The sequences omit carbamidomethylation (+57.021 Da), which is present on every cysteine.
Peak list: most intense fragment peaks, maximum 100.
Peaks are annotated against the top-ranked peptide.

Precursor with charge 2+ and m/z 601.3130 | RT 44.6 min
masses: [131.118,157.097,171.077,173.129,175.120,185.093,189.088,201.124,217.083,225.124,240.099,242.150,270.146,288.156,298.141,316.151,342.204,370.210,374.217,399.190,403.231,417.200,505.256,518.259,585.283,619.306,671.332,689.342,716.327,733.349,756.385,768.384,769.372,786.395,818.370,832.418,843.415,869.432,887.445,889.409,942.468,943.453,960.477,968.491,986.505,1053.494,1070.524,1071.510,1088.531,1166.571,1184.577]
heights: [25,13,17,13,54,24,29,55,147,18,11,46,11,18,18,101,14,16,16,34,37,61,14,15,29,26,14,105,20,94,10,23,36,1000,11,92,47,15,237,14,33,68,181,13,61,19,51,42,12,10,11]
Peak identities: y1 = 175.120; b2-NH3 = 225.124; b2 = 242.150; b3 = 370.210; y3 = 403.231; y4 = 518.259; y5 = 619.306; y6-NH3 = 716.327; y6 = 733.349; y7 = 832.418; y8-H2O = 942.468; y8-NH3 = 943.453; y8 = 960.477; y9-H2O = 1070.524; y9-NH3 = 1071.510; y9 = 1088.531
Candidate peptides:
1) IQQVNTDIDR - secure
Modifications: none; Calculated monoisotopic mass: 1200.6099 Da; Mass error: +1.3 ppm; Matched intensity: 26%; Bond coverage: 8 of 9; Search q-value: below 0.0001; Stretches of unproven order: I8-D9
Looks chimeric with: TDVTPSPMAQR (2+, m/z 601.80): b2 = 217.083; b3 = 316.151; y3 = 374.217; b4 = 417.200; y4 = 505.256; y6 = 689.342; y7 = 786.395; y8 = 887.445; y9 = 986.505

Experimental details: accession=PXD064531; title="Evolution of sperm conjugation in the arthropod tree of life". The study traces how sperm conjugation evolved across arthropods and uses comparative proteomics of spermatostyles (sperm conjugate structures) from true bugs to test for molecular convergence with beetles. Spermatostyles pooled from several males were prepared in two replicate samples per species, each split into four gel slices. Proteolysis was carried out with trypsin. The mass spectrometer was Orbitrap Fusion Lumos.